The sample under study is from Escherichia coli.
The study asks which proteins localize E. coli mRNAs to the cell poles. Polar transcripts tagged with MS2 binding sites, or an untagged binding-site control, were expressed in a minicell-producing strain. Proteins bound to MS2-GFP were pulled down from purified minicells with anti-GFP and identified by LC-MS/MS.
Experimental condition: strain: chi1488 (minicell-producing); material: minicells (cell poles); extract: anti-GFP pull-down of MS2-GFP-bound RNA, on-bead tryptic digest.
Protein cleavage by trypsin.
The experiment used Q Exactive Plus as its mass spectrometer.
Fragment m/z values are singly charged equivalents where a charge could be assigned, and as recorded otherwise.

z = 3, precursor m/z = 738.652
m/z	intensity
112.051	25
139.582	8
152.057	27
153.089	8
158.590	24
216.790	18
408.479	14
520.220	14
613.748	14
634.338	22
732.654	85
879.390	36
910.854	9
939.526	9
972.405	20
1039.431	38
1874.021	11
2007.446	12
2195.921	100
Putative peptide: QGDGRYPSQWC(cam)GEQQFDR, probability 0.60
Observed mass: 2212.934 Da
Fragment matches: 732.65 = precursor-H2O^3+ | 1039.43 = y8 | 879.39 = y7 | 972.41 = b9-NH3 | 520.22 = y8^2+